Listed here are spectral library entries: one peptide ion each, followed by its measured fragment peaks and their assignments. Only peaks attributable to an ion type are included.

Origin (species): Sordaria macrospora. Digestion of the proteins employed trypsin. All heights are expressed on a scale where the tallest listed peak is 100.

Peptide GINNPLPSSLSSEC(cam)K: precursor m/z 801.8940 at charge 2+
129.102/1 <y1-18>
143.118/8 <a2>
147.113/1 <y1>
171.113/6 <b2>
183.149/4 <int PL-28>
201.098/4 <int NN-28>
211.144/2 <int PL>
229.093/9 <int NN>
285.156/6 <b3>
307.143/5 <y2>
325.187/2 <int NPL>
326.145/2 <int NNP>
382.169/7 <b4-17>
399.199/5 <b4>
479.224/10 <b5-17>
496.250/4 <b5>
497.728/5 <y9^2>
523.215/5 <y4>
592.312/7 <b6-17>
602.796/1 <y11^2>
609.338/4 <b6>
610.251/10 <y5>
723.332/4 <y6>
810.363/6 <y7>
897.400/6 <y8>
976.442/6 <y9-18>
994.450/100 <y9>
1107.532/11 <y10>
1186.577/2 <y11-18>
1204.586/47 <y11>
1318.621/3 <y12>
1432.661/1 <y13>
Conf.: near certain, 99%

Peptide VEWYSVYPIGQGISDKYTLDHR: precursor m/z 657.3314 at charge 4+
186.087/6 <int GQ>
201.123/20 <a2>
211.144/6 <int PI>
229.118/16 <b2>
233.128/2 <int YP-28>
243.109/5 <int GQG>
261.123/2 <int YP>
268.166/8 <int PIG>
288.134/1 <int EW-28>
294.166/4 <y2-18>
298.118/1 <int EW-18>
312.177/100 <y2>
316.127/3 <int EW>
322.155/13 <int WY-28>
350.150/4 <int WY>
396.225/5 <int PIGQ>
415.196/9 <b3>
419.171/7 <int WYS-18>
427.206/3 <y3>
437.182/2 <int WYS>
479.189/2 <int EWY>
540.291/4 <y4>
578.260/3 <b4>
641.335/12 <y5>
647.286/11 <b5-18>
652.827/8 <y11^2>
665.291/5 <b5>
736.363/6 <y13-18^2>
746.344/15 <b6-18>
764.358/6 <b6>
804.399/19 <y6>
841.926/3 <y15-17^2>
909.414/4 <b7-18>
923.473/2 <y16-17^2>
927.432/3 <b7>
931.967/6 <y16^2>
932.484/16 <y7>
993.477/5 <b17^2>
1047.518/5 <y8>
1134.552/16 <y9>
1304.650/7 <y11>
1489.732/59 <y13>
1602.811/22 <y14>
1699.876/94 <y15>
Conf.: near certain, 99%

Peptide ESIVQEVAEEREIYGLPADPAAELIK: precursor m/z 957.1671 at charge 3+
199.069/5 <b2-18>
217.082/5 <b2>
228.135/4 <int VQ>
258.109/3 <int QE>
284.124/9 <int PAD>
312.154/12 <b3-18>
330.165/12 <b3>
357.177/5 <int VQE>
369.177/6 <int PAAE>
373.281/2 <y3>
411.223/5 <b4-18>
415.192/1 <int EER>
429.232/4 <b4>
482.260/8 <int PAAEL>
523.252/1 <int PADPAA>
539.281/4 <b5-18>
557.283/1 <b5>
573.362/1 <y5>
595.343/6 <int PAAELI>
668.320/6 <b6-18>
686.334/3 <b6>
741.448/52 <y7>
767.395/2 <b7-18>
856.476/8 <y8>
927.509/5 <y9>
1024.567/100 <y10>
1137.645/2 <y11>
1194.670/8 <y12>
1270.631/2 <b11>
1357.738/7 <y13>
1382.654/1 <b12-17>
1399.679/3 <b12>
1512.748/2 <b13>
1513.764/2 <b13 13C>
1715.789/1 <b15-17>
1732.821/4 <b15>
1828.878/2 <b16-17>
1845.904/9 <b16>
2184.149/5 <y20>
Conf.: near certain, 99%

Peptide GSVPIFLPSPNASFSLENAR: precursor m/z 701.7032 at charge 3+
167.081/3 <int PS-18>
175.119/6 <y1>
183.149/44 <int PI-28>
185.092/8 <int PS>
186.086/2 <int NA>
207.112/5 <int SF-28>
211.144/47 <int PI>
212.103/24 <int PN>
226.119/21 <b3-18>
233.164/10 <int IF-28>
235.107/4 <int SF>
244.130/3 <b3>
246.155/3 <y2>
261.158/5 <int IF>
283.140/13 <int PNA>
298.175/3 <int LPS>
299.135/2 <int SPN>
341.183/3 <b4>
358.213/56 <int PIF>
360.198/18 <y3>
396.190/3 <int PSPN>
467.224/9 <int PSPNA>
471.295/22 <int PIFL>
472.209/2 <y4-17>
489.243/39 <y4>
568.345/3 <int PIFLP>
583.319/6 <b6-18>
602.324/30 <y5>
603.298/39 <y11^2>
646.809/3 <y12^2>
686.328/3 <y13-18^2>
689.357/100 <y6>
695.338/10 <y13^2>
696.402/9 <b7-18>
751.883/20 <y14^2>
818.409/3 <y7-18>
836.427/73 <y7>
923.458/75 <y8>
994.496/38 <y9>
1108.546/18 <y10>
1187.567/10 <y11-18>
1205.595/38 <y11>
1292.607/14 <y12>
1371.654/6 <y13-18>
1389.674/85 <y13>
1649.819/4 <y15>
Conf.: near certain, 99%

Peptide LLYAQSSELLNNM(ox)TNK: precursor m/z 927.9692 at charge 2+
130.086/7 <y1-17>
136.075/69 <Y immonium>
147.112/14 <y1>
199.180/65 <a2>
200.103/6 <int AQ>
207.112/15 <int YA-28>
216.098/8 <int QS>
227.175/90 <b2>
235.107/25 <int YA>
243.134/10 <int EL>
261.155/7 <y2>
277.154/7 <int LY>
348.192/13 <int LYA>
362.203/15 <y3>
363.165/24 <int YAQ>
390.238/58 <b3>
433.279/6 <a4>
445.239/4 <y4-64>
461.274/22 <b4>
476.251/12 <int LYAQ>
509.241/15 <y4>
559.282/10 <y5-64>
589.342/11 <b5>
623.281/33 <y5>
676.368/4 <b6>
688.824/4 <y12-18^2>
720.295/8 <y6-17>
737.323/72 <y6>
786.410/19 <y7-64>
833.373/7 <y7-17>
850.410/63 <y7>
874.421/8 <b8-18>
892.434/8 <b8>
899.494/19 <y8-64>
918.948/8 <parent-18^2>
946.459/5 <y8-17>
963.488/48 <y8>
1005.522/4 <b9>
1028.539/13 <y9-64>
1092.537/28 <y9>
1115.569/27 <y10-64>
1162.537/8 <y10-17>
1179.567/60 <y10>
1202.604/50 <y11-64>
1248.581/20 <y11-18>
1266.591/100 <y11>
1330.653/19 <y12-64>
1376.644/4 <y12-18>
1377.632/28 <y12-17>
1394.649/36 <y12>
1447.686/4 <y13-18>
1448.650/4 <y13-17>
1465.701/41 <y13>
1628.759/21 <y14>
Conf.: near certain, 99%